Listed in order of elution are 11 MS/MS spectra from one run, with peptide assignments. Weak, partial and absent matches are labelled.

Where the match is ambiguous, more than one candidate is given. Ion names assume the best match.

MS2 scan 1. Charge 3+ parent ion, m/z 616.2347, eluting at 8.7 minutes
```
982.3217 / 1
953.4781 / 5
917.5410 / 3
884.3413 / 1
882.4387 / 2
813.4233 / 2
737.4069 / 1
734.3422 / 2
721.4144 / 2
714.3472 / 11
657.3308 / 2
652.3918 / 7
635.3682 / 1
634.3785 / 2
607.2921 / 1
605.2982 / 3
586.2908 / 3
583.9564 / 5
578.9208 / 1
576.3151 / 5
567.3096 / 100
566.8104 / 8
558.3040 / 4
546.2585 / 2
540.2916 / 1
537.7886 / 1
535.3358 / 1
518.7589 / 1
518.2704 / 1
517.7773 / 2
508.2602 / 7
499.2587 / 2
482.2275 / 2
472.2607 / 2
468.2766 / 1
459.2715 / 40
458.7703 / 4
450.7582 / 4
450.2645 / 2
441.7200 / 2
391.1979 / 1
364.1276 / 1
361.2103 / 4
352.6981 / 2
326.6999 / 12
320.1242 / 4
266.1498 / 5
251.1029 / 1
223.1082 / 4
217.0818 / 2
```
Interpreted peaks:
mz,ion
605.30,y5
734.34,y6
518.27,y4
884.34,b9-H3PO4
982.32,b9
Likeliest peptide: S(+79.97)TSSHGTDEMESSSYR(+6.02) (prob. 0.20); or STS(+79.97)SHGTDEMESSSYR(+6.02) (prob. 0.15); or STSS(+79.97)HGTDEMESSSYR(+6.02) (prob. 0.15); or STSSHGT(+79.97)DEMESSSYR(+6.02) (prob. 0.10); or another sequence or form (prob. 0.40)

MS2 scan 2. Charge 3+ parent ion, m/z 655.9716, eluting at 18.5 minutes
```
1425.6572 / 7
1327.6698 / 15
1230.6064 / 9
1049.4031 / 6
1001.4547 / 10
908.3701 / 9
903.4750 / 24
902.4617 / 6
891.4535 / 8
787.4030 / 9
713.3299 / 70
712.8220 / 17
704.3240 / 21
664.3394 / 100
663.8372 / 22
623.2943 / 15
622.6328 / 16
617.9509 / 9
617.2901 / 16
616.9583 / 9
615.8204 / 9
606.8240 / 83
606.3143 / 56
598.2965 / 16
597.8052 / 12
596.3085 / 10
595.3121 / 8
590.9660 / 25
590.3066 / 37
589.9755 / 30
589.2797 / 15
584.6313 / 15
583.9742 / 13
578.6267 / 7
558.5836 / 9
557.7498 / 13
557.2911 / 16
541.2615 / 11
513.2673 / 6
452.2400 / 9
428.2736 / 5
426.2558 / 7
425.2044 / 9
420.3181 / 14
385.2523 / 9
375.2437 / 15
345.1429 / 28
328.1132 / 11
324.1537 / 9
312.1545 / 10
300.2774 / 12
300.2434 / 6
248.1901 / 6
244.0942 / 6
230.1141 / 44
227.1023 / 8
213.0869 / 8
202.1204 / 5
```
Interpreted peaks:
mz,ion
664.34,y12-H3PO4++
713.33,y12++
230.11,b2
345.14,b3
903.48,y8-H3PO4
704.32,y12-H2O++
1327.67,y12-H3PO4
420.32,y3
541.26,b5
328.11,b3-NH3
1001.45,y8
312.15,internal DPV
324.15,internal PPE
425.20,internal PPET
615.82,y11-H3PO4++
452.24,y8-H3PO4++
213.09,b2-NH3
1425.66,y12
513.27,a5
202.12,a2
Likeliest peptide: TQDPVPPETPSDS(+79.97)DHK(+4.03)K(+4.03) (prob. 0.50); or TQDPVPPETPS(+79.97)DSDHK(+4.03)K(+4.03) (prob. 0.35); or another sequence or form (prob. 0.15)

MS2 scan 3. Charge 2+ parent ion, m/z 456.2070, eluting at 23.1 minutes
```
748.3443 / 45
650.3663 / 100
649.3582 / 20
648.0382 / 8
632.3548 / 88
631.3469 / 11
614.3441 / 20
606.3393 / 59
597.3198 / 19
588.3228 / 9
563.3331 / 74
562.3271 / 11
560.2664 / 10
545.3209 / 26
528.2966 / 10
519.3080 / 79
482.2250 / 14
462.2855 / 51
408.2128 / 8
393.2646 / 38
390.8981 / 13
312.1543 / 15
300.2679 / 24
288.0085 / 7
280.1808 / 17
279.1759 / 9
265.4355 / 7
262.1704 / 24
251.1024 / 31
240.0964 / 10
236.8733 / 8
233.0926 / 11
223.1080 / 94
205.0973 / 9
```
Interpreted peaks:
mz,ion
650.37,y6-H3PO4
223.11,a2
563.33,y5-H3PO4
462.29,y4-H3PO4
748.34,y6
393.26,y3
251.10,b2
262.17,y2-H2O
280.18,y2
233.09,b2-H2O
560.27,y4
Likeliest peptide: YSTS(+79.97)LEK(+4.03) (prob. 0.98)
Cleavages seen: 5 of 6; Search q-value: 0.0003; Order not shown by the fragments: E6-K7

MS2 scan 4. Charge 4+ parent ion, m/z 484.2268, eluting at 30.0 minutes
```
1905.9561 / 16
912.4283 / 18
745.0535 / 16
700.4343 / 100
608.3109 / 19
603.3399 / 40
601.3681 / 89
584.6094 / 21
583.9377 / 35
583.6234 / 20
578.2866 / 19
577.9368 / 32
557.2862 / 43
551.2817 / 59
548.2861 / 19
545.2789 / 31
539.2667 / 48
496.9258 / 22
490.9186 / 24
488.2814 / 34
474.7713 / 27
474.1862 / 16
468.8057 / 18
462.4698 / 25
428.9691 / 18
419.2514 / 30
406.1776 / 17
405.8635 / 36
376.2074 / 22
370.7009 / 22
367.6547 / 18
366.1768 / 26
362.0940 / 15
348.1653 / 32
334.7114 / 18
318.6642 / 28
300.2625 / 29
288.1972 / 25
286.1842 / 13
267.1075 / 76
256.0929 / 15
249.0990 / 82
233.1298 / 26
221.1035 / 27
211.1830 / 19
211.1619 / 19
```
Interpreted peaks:
mz,ion
557.29,y9++
603.34,y5
318.66,b6-H3PO4++
288.20,y2
370.70,y6++
548.29,y9-H2O++
367.65,b6++
Likeliest peptide: S(+79.97)PYGSR(+6.02)SPFEHSVEHK(+4.03) (prob. 0.50); or SPY(+79.97)GSR(+6.02)SPFEHSVEHK(+4.03) (prob. 0.10); or another sequence or form (prob. 0.40)

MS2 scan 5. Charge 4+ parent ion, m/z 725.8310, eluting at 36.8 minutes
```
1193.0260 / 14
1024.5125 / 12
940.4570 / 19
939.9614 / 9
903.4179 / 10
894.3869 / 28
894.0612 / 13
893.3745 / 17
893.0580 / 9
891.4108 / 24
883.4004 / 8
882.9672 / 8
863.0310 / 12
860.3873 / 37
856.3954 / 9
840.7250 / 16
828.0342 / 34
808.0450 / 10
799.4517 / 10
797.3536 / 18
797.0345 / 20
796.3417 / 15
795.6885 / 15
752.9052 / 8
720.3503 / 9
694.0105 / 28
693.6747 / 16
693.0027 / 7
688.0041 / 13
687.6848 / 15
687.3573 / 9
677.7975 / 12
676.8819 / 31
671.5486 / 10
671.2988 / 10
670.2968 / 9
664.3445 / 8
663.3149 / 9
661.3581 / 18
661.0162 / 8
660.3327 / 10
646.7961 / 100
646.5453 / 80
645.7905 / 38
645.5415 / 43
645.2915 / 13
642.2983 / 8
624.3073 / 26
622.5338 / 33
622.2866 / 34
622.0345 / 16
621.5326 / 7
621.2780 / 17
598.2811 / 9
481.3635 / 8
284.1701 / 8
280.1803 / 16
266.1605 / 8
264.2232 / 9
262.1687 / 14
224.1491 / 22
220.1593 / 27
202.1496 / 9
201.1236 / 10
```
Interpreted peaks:
mz,ion
894.39,y21+++
220.16,b2
280.18,y2
262.17,y2-H2O
903.42,y7
598.28,y9++
202.15,b2-H2O
664.34,y10++
642.30,y5-NH3
Likeliest peptide: SK(+4.03)PPPTY(+79.97)ESEEEDK(+4.03)C(+57.02)K(+4.03)PM(+15.99)SYEEK(+4.03) (prob. 0.35); or SK(+4.03)PPPTYES(+79.97)EEEDK(+4.03)C(+57.02)K(+4.03)PM(+15.99)SYEEK(+4.03) (prob. 0.05); or another sequence or form (prob. 0.60)

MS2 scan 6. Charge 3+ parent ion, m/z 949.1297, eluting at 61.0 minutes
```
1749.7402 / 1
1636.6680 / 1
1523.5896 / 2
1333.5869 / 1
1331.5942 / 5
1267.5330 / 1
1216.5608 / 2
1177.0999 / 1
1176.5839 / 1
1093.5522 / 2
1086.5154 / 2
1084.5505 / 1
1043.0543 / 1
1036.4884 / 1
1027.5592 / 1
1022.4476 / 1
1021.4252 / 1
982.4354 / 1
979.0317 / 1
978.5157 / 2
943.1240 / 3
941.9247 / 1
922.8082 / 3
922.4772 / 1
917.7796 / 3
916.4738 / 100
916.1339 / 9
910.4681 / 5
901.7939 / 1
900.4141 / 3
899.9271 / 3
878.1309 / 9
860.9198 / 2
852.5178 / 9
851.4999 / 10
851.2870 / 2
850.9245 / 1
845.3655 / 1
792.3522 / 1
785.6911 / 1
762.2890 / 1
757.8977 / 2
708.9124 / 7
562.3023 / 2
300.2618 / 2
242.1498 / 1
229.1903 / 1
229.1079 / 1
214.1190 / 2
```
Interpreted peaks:
mz,ion
916.47,precursor-H3PO4+++
708.91,y14-H3PO4++
1331.59,b15
943.12,precursor-H2O+++
757.90,y14++
214.12,internal GGV
860.92,b19++
1093.55,b24++
978.52,y21-H3PO4++
562.30,y5-H3PO4
1216.56,b14
1084.55,b24-H2O++
1027.56,y10-H3PO4
1176.58,b26-H3PO4++
792.35,b8
1043.05,y22-H3PO4++
Likeliest peptide: DGGGVR(+6.02)DEGPAAAGDGLGR(+6.02)PLGPTPS(+79.97)QSR(+6.02) (prob. 0.40); or DGGGVR(+6.02)DEGPAAAGDGLGR(+6.02)PLGPTPSQS(+79.97)R(+6.02) (prob. 0.30); or DGGGVR(+6.02)DEGPAAAGDGLGR(+6.02)PLGPT(+79.97)PSQSR(+6.02) (prob. 0.15)

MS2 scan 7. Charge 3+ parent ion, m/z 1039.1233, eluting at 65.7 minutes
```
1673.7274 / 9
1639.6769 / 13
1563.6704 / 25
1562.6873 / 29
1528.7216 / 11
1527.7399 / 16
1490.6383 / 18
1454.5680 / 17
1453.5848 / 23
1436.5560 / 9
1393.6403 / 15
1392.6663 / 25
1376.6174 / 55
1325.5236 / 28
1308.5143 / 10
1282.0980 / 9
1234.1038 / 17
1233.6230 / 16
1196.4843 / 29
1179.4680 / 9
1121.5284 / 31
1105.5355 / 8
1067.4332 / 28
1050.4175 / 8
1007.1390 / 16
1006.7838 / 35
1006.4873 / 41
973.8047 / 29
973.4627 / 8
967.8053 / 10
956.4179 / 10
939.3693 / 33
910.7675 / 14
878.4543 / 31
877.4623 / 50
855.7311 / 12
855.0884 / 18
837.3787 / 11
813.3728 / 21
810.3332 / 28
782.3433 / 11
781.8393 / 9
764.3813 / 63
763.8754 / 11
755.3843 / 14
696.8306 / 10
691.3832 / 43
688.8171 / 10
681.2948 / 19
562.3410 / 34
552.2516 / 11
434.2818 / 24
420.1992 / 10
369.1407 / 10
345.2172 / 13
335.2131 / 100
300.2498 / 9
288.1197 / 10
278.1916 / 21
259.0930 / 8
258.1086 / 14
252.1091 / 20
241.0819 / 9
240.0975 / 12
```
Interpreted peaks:
mz,ion
764.38,y14-H3PO4++
1392.67,b13-H3PO4
813.37,y14++
681.29,b12++
1490.64,b13
1527.74,y14-H3PO4
1233.62,y22-H3PO4++
345.22,y3
288.12,b3
696.83,b13-H3PO4++
Likeliest peptide: TGEPS(+79.97)PPHDILHEPPDVVS(+79.97)DDEK(+4.03)DHGK(+4.03) (prob. 0.60); or another sequence or form (prob. 0.40)

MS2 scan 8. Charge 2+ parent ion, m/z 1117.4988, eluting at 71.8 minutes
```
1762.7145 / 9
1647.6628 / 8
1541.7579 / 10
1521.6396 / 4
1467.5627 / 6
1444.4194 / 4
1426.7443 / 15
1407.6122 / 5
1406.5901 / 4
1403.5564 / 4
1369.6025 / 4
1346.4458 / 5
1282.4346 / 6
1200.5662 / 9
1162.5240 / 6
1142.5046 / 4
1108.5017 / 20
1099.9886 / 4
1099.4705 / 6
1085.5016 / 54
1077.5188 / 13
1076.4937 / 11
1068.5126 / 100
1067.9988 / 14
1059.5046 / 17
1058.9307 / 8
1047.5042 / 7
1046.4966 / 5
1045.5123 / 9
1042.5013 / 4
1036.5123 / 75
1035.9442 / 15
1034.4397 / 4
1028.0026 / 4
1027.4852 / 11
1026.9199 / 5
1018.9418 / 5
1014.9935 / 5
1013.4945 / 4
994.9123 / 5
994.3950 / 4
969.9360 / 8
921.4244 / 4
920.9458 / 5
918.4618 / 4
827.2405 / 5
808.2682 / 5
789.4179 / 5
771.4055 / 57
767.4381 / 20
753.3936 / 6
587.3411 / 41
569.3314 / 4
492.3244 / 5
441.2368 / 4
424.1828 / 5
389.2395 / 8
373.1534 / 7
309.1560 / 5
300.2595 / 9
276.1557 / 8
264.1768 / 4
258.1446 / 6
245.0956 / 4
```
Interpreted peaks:
mz,ion
1068.51,precursor-H3PO4++
1085.50,precursor-CH4SO++
767.44,y7
1108.50,precursor-H2O++
1426.74,y13
1541.76,y14
1200.57,y11
1467.56,b12
492.32,y4
808.27,b6
264.18,b2
1034.44,b8
1369.60,b12-H3PO4
1403.56,b12-CH4SO
1042.50,y9
Likeliest peptide: TR(+6.02)S(+79.97)M(+15.99)DDLLSAC(+57.02)DTSSPLTR(+6.02) (prob. 0.60); or T(+79.97)R(+6.02)SM(+15.99)DDLLSAC(+57.02)DTSSPLTR(+6.02) (prob. 0.20); or another sequence or form (prob. 0.20)

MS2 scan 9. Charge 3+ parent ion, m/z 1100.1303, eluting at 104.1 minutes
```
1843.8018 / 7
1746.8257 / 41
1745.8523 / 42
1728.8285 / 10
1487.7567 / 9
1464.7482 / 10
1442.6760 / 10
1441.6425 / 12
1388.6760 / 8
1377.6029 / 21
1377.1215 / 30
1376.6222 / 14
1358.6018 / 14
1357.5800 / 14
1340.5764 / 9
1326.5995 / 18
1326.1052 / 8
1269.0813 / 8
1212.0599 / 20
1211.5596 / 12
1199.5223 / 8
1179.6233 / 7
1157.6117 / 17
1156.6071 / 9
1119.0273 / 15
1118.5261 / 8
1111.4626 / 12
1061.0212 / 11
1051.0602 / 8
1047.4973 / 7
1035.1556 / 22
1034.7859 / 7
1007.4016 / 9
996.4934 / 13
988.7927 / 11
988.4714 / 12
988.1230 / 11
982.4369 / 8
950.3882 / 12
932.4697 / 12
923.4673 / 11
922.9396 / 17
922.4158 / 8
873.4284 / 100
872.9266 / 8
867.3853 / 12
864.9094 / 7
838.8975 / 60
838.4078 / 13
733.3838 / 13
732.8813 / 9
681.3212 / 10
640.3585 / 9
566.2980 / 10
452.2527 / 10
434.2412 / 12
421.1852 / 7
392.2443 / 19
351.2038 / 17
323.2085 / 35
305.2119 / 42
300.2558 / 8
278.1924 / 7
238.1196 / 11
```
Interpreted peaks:
mz,ion
873.43,y16-H3PO4++
1745.85,y16-H3PO4
305.21,y3
1377.12,y25-H3PO4++ iso1
1212.06,y22-H3PO4++ iso1
392.24,y4
1326.60,y24-H3PO4++ iso1
351.20,b4-H3PO4
1119.03,y20-H3PO4++ iso1
1357.58,b13-H3PO4
1376.62,y25-H3PO4++
733.38,y13++ iso1
996.49,y18-H3PO4++
867.39,b9-H3PO4
1211.56,y22-H3PO4++
932.47,y8
1111.46,b11-H3PO4
238.12,b3-H3PO4
1061.02,y19-H3PO4++
681.32,b7-H3PO4
452.25,b5-H3PO4
566.30,b6-H3PO4
1464.75,y13
732.88,y13++
640.36,y6
1199.52,b22-H3PO4++
922.42,y16++
1326.11,y24-H3PO4++
1118.53,y20-H3PO4++
1269.08,y23-H3PO4++
1843.80,y16
1047.50,y9
1179.62,y10
Likeliest peptide: AS(+79.97)PITNDGEDEFVPS(+79.97)DGLDK(+4.03)DEYTFSPGK(+4.03) (prob. 0.99)
Cleavages seen: 8 of 28; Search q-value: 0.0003; Order not shown by the fragments: A1-V13, P14-D16, G17-D19, E22-Y23, T24-F25, P27-K29

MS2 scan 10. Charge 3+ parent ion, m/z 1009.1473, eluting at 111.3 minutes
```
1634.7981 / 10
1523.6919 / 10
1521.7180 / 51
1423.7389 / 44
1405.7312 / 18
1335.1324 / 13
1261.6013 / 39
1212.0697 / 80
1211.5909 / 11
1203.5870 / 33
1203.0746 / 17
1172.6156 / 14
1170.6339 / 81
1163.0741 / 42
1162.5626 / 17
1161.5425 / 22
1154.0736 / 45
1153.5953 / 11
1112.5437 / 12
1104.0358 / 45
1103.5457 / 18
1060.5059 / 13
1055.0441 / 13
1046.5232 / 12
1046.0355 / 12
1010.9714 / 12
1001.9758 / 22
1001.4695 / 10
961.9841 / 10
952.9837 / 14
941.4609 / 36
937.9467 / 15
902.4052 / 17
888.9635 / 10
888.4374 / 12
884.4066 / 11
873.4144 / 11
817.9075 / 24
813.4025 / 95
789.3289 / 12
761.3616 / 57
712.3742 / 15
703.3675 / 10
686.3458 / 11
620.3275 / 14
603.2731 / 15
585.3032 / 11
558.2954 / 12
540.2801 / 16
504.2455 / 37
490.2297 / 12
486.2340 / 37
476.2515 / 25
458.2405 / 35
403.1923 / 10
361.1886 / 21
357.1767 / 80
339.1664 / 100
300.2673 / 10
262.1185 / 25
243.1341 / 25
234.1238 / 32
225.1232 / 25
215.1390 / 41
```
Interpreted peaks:
mz,ion
339.17,b3-H2O
813.40,y6
1170.63,y9
357.18,b3
761.36,y12++
1521.72,y12
1104.04,y18++
1423.74,y12-H3PO4
1163.07,y20-H3PO4++
215.14,a2
1261.60,y21++
504.25,b4
486.23,b4-H2O
941.46,y7
1203.59,b21-NH3++
234.12,internal NF-CO
225.12,b2-H2O
476.25,a4
262.12,internal NF
243.13,b2
817.91,y13++
1001.98,y16-H2O++
1161.54,y19++
361.19,internal NFV
1203.07,b21-H2O++
937.95,y15-NH3++
712.37,y12-H3PO4++
620.33,y10-H3PO4++
1055.04,y18-H3PO4++
1060.51,y17++
1335.13,y22++
1010.97,y16++
1112.54,y19-H3PO4++
686.35,b6-H2O
585.30,b5-H2O
873.41,y14-H2O++
1153.60,y9-NH3
1634.80,y13
961.98,y16-H3PO4++
Likeliest peptide: ELNFVTDSVEQELPSS(+79.97)PK(+4.03)QPIC(+57.02)FDR(+6.02) (prob. 0.98)
Cleavages seen: 12 of 24; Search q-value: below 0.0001; Order not shown by the fragments: E1-L2, V5-T6, E10-E12, P14-S16, P17-K18, P20-R25

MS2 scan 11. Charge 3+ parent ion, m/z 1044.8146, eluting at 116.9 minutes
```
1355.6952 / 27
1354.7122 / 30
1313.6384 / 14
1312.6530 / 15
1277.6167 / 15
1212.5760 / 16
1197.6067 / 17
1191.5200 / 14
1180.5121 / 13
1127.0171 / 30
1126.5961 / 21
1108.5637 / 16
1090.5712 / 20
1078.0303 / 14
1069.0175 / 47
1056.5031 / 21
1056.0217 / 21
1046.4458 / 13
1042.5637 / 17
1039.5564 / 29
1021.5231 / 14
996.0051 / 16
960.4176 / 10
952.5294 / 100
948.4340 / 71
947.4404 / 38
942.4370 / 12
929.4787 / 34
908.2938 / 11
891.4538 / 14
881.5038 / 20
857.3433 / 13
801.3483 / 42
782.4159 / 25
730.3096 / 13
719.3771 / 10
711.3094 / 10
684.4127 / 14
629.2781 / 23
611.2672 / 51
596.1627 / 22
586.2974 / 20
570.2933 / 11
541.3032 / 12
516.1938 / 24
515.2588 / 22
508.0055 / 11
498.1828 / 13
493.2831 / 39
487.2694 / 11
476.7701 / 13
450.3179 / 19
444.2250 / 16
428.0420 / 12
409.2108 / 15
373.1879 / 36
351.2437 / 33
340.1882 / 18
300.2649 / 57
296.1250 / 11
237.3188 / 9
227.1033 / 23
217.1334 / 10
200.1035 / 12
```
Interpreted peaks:
mz,ion
952.53,y9
611.27,b6-H3PO4
373.19,internal PFQ
351.24,y3
1039.56,y10
515.26,internal PFQAA
596.16,b5
1126.60,y11
586.30,internal PFQAAA
450.32,y4
340.19,internal PEI
1108.56,y11-H2O
444.23,internal PFQA
1212.58,y25++
1312.65,y13
684.41,y6
891.45,y18++
476.77,y9++
498.18,b5-H3PO4
200.10,internal AAG
Likeliest peptide: SDS(+79.97)PEIPFQAAAGPSDGLDASSPGNSFVGLR(+6.02) (prob. 0.35); or SDSPEIPFQAAAGPS(+79.97)DGLDASSPGNSFVGLR(+6.02) (prob. 0.30); or S(+79.97)DSPEIPFQAAAGPSDGLDASSPGNSFVGLR(+6.02) (prob. 0.20)

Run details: The origin of the sample is Homo sapiens. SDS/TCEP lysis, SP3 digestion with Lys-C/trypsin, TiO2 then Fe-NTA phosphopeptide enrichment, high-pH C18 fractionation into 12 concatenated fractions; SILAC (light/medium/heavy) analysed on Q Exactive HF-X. Proteins were subjected to digestion with trypsin. Peptides were fragmented with HCD and the spectra were recorded on Q Exactive HF-X.